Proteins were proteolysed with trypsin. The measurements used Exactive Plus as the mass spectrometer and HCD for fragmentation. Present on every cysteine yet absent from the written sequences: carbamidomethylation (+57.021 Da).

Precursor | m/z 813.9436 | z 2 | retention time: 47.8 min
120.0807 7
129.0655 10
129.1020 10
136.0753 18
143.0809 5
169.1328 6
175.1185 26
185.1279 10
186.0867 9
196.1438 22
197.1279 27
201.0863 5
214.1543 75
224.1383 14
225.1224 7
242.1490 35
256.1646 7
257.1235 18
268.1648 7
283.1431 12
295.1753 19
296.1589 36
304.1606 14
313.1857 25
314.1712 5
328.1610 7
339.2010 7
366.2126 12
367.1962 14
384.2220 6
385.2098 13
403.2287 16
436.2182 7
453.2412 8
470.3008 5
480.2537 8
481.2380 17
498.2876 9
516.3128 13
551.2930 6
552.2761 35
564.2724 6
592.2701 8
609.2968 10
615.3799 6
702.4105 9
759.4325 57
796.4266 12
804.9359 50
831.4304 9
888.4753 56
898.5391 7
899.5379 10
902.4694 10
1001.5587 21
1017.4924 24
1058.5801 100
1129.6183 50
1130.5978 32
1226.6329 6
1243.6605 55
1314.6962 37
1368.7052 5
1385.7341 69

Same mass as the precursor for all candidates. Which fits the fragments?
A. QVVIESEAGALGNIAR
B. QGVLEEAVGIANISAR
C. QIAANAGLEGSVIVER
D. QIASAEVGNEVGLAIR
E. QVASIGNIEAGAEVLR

The answer is C, QIAANAGLEGSVIVER. Count of matched b and y ions: 1 for A, 2 for B, 17 for C, 5 for D and 2 for E.

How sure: 99%
Fragment matches:
1058.5801 → y10
214.1543 → a2
1385.7341 → y14
759.4325 → y7
888.4753 → y8
1243.6605 → y12
1129.6183 → y11
804.9359 → parent-18^2
1314.6962 → y13
296.1589 → b3-17
552.2761 → b6-17
242.1490 → b2
175.1185 → y1
313.1857 → b3
1001.5587 → y9
295.1753 → b3-18
257.1235 → internal-AAN
481.2380 → b5-17
403.2287 → y3
224.1383 → b2-18
367.1962 → b4-17
304.1606 → y2
516.3128 → y4
366.2126 → b4-18
609.2968 → b7-17
129.0655 → internal-AG
186.0867 → internal-AN
702.4105 → y6
480.2537 → b5-18
225.1224 → b2-17
328.1610 → internal-AANA
615.3799 → y5
551.2930 → b6-18
1226.6329 → y12-17
384.2220 → b4
143.0809 → internal-AA
1368.7052 → y14-17
Probable co-eluting peptide: LAAELIDAANNTGGAVK, charge 2, m/z 814.44; its peaks: b2 185.1279, b3 256.1646, b4 385.2098, b5 498.2876, y9 831.4304, y10 902.4694, y11 1017.4924